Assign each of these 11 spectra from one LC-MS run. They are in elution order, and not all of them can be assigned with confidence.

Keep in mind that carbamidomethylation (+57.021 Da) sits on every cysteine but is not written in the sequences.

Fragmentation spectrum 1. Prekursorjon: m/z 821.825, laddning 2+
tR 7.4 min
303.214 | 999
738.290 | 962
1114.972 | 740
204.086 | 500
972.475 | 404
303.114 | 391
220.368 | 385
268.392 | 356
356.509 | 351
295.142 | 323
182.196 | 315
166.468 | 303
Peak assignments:
303.114 → b(3)+
738.290 → y(6)+
Top hit: AACACDQKPCSCSK - possible

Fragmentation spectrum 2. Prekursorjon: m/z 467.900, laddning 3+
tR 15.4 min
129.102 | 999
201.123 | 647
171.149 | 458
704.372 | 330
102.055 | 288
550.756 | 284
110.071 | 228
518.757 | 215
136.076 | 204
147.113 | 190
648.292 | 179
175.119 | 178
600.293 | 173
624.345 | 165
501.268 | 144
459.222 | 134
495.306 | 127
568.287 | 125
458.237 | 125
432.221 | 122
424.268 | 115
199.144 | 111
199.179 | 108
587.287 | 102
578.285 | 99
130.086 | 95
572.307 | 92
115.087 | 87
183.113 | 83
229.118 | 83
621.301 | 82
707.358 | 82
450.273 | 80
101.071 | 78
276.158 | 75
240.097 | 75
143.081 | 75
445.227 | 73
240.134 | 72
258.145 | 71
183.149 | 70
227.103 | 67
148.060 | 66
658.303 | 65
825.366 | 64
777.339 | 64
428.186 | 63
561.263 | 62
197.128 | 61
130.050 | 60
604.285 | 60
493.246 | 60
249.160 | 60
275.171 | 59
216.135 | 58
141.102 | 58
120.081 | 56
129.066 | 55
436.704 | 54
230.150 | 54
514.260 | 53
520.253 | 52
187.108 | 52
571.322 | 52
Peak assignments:
101.071 → Imm-Q
102.055 → Imm-E
129.102 → y(1)-H2O+
130.086 → y(1)-NH3+
147.113 → y(1)+
201.123 → a(2)+
229.118 → b(2)+
258.145 → y(2)-NH3+
275.171 → y(2)+
501.268 → y(4)+
514.260 → y(9)-NH3++
572.307 → y(5)+
578.285 → y(10)-H2O++
587.287 → y(10)++
Top hit: DLEQTDKAPEQK - probable

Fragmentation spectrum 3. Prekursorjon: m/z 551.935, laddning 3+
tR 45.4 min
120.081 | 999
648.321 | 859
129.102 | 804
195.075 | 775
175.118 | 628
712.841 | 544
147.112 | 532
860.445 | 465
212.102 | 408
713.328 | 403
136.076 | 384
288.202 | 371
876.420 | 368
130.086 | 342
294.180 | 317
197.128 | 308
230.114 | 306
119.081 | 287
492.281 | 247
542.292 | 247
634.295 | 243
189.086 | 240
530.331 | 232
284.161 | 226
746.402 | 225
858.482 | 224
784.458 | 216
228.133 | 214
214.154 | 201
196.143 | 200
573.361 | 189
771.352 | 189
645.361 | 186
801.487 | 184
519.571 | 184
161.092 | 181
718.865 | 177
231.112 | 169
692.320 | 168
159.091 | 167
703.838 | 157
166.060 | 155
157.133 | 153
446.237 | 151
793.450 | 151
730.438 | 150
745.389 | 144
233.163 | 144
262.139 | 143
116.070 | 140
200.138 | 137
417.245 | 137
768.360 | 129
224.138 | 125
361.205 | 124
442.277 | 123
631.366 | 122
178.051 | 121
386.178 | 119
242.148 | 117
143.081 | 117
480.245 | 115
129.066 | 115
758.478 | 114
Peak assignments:
120.081 → Imm-F
136.076 → Imm-Y
175.118 → y(1)+
212.102 → b(2)-H2O+
230.114 → b(2)+
648.321 → y(10)++
703.838 → y(11)-H2O++
712.841 → y(11)++
768.360 → y(12)-NH3++
Top hit: TQEPFREELAYDR - probable

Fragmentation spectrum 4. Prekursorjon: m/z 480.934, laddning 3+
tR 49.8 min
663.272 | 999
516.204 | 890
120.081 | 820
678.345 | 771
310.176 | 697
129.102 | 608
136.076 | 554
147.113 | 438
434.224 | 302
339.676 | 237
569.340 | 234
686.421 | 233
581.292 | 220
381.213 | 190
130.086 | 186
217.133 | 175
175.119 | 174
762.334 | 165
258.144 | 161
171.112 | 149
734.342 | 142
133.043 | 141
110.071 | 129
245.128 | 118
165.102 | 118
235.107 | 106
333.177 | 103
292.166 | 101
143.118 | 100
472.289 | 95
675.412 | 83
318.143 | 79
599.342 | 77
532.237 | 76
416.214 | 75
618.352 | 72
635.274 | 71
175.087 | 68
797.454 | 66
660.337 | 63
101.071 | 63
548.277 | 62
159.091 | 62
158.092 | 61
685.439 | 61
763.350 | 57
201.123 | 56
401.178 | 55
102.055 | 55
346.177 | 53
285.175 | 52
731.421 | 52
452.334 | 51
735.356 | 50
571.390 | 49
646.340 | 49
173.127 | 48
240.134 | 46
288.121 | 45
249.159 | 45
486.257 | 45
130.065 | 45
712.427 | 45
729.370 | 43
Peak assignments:
102.055 → Imm-E
133.043 → Imm-C(cam)
158.092 → y(1)-NH3+
175.119 → y(1)+
285.175 → y(5)++
472.289 → y(4)+
486.257 → b(4)+
569.340 → y(5)+
599.342 → b(5)+
712.427 → b(6)+
729.370 → y(6)+
Top hit: DKELLICPPVTR - probable
Further peaks fit a co-eluting peptide: DREDFVPFTGEK/3 at m/z 480.56, with y(1)+ 147.113, y(3)+ 333.177, b(3)+ 401.178, y(4)+ 434.224, b(4)+ 516.204, y(5)+ 581.292, b(5)+ 663.272, y(6)+ 678.345

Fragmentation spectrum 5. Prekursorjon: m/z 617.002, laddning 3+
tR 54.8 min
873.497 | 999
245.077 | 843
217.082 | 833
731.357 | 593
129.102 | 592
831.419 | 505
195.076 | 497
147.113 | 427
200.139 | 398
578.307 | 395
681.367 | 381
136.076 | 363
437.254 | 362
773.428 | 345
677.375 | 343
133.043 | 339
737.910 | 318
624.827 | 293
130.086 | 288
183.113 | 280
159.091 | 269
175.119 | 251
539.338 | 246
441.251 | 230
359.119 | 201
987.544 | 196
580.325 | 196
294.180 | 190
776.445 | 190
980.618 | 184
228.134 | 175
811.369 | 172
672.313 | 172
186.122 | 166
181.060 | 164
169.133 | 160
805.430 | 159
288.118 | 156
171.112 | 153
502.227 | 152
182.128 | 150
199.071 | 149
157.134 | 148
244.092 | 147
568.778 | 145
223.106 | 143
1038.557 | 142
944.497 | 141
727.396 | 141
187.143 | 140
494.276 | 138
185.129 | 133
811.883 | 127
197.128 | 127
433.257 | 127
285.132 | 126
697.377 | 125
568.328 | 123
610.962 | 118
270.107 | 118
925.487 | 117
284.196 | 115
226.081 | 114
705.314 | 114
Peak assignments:
175.119 → y(1)+
568.328 → y(4)+
697.377 → y(11)++
737.910 → y(12)-H2O++
925.487 → y(7)+
1038.557 → y(8)+
Top hit: IDQVNQLLELDHQKR - probable

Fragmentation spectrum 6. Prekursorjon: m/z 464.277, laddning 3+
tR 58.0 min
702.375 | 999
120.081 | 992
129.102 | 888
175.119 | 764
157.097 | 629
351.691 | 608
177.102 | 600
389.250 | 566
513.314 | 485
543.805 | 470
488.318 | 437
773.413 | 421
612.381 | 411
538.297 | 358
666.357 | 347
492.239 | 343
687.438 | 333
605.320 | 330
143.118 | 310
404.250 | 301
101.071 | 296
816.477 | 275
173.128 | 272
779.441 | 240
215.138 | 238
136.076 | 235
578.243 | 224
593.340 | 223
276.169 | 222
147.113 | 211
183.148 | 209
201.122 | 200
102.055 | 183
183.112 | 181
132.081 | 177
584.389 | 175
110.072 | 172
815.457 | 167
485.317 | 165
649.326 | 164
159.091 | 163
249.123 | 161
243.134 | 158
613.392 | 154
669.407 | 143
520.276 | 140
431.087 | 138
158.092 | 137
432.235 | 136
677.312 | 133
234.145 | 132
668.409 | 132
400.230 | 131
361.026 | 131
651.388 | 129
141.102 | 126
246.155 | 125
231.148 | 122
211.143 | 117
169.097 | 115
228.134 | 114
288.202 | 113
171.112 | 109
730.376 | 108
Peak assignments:
101.071 → Imm-Q
136.076 → Imm-Y
158.092 → y(1)-NH3+
175.119 → y(1)+
288.202 → y(2)+
400.230 → b(4)+
485.317 → a(5)+
513.314 → b(5)+
538.297 → y(4)+
543.805 → b(10)-NH3++
584.389 → a(6)+
612.381 → b(6)+
649.326 → y(5)-NH3+
666.357 → y(5)+
779.441 → y(6)+
Top hit: RAATIVLQSYLR - confident

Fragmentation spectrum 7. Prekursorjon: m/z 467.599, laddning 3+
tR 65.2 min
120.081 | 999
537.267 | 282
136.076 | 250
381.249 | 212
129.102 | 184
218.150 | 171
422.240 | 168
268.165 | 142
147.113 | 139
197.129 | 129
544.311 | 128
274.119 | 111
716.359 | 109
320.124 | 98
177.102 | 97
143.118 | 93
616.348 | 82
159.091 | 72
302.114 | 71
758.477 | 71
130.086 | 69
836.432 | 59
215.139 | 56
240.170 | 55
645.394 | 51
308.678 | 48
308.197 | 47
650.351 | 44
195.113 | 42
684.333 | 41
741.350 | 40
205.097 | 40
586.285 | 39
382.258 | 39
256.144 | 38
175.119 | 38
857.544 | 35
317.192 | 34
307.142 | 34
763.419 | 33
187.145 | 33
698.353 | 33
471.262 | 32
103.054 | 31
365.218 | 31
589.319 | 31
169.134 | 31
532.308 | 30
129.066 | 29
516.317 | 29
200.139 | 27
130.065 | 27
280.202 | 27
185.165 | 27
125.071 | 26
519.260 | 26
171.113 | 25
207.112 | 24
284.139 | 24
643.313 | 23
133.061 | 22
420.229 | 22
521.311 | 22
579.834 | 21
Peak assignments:
129.102 → y(1)-H2O+
130.086 → y(1)-NH3+
147.113 → y(1)+
159.091 → Imm-W
215.139 → a(2)+
532.308 → y(4)+
579.834 → y(9)++
643.313 → b(5)+
645.394 → y(5)+
758.477 → y(6)+
857.544 → y(7)+
Top hit: EIDWVLLEQKK - probable

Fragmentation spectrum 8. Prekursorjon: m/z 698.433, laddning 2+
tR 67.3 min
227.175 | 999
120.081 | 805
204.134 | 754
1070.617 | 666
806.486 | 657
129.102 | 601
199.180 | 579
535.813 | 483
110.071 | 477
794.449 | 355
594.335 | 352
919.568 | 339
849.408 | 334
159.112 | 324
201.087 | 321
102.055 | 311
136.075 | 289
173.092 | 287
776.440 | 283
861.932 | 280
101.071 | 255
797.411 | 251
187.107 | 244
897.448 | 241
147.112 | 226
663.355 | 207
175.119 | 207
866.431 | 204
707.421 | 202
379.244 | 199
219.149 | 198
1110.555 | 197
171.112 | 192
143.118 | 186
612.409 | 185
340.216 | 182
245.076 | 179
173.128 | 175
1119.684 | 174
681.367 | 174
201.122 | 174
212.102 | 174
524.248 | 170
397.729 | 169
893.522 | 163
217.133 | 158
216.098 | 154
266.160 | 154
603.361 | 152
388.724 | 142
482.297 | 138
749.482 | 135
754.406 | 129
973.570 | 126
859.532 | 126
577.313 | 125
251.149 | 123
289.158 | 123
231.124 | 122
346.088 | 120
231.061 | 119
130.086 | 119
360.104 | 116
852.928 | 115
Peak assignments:
129.102 → y(1)-H2O+
130.086 → y(1)-NH3+
147.112 → y(1)+
187.107 → y(2)-NH3+
199.180 → a(2)+
204.134 → y(2)+
227.175 → b(2)+
535.813 → y(11)++
973.570 → y(10)+
1070.617 → y(11)+
Top hit: LIVPNSTAGLIIGK - possible or IIVPNSTAGLIIGK - unlikely
Leucine and isoleucine cannot be told apart here.

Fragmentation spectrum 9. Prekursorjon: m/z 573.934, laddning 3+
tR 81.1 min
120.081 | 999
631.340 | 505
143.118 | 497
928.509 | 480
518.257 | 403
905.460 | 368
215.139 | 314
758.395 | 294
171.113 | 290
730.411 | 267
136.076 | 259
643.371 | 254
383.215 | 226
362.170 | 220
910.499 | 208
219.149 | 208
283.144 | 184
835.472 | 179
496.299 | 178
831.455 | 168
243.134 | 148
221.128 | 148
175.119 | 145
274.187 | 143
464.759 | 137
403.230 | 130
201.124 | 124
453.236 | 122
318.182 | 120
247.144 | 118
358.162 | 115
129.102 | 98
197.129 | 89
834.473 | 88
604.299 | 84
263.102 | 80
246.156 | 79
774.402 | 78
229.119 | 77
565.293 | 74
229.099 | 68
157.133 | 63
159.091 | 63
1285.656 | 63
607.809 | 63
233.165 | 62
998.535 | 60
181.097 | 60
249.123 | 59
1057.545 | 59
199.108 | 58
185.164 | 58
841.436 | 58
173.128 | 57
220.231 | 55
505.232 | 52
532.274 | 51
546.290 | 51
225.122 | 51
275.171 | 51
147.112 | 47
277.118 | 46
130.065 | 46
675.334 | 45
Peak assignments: none
Top hit: not identified

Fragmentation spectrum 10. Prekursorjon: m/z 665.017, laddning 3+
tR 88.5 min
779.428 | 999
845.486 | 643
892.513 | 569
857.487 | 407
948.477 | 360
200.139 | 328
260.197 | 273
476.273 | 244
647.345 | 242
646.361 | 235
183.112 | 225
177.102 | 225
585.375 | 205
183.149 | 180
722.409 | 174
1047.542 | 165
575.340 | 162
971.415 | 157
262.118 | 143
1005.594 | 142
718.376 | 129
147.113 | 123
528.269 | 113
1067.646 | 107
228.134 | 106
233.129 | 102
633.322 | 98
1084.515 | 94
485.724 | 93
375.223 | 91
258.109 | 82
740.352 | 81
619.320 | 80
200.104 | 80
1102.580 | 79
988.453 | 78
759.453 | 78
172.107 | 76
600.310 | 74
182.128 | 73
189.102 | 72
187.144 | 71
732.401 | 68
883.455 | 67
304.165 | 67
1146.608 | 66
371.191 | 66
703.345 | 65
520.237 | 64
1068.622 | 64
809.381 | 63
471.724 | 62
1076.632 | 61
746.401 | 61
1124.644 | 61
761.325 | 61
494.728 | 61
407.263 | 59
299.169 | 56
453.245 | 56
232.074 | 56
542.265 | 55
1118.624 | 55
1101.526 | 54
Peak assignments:
147.113 → y(1)+
200.139 → a(2)+
228.134 → b(2)+
232.074 → CA internal
260.197 → y(2)+
304.165 → GFV internal
375.223 → y(3)+
476.273 → y(4)+
485.724 → b(9)-H2O++
494.728 → b(9)++
542.265 → b(10)-H2O++
575.340 → y(5)+
722.409 → y(6)+
740.352 → b(7)-NH3+
779.428 → y(7)+
883.455 → y(16)++
892.513 → y(8)+
971.415 → b(9)-NH3+
988.453 → b(9)+
1005.594 → y(9)+
1076.632 → y(10)+
1084.515 → b(10)-NH3+
1101.526 → b(10)+
Top hit: QVGNKTECALLGFVTDLK - confident

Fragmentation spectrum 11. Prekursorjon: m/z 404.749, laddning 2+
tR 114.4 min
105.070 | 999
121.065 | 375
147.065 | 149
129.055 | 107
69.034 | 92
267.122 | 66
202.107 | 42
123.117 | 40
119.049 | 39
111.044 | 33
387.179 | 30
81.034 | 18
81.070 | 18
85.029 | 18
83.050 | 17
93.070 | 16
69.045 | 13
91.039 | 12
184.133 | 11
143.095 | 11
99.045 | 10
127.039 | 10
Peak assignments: none
Top hit: GAHLVRR - possible

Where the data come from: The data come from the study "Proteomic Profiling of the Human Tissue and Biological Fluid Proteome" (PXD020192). Organism: Homo sapiens. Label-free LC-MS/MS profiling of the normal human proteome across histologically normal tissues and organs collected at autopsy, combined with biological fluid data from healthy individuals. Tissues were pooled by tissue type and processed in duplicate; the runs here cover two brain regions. The sample: material: frontal cortex; clinical group: normal. Proteins were proteolysed with trypsin. These are HCD spectra acquired on Q Exactive HF.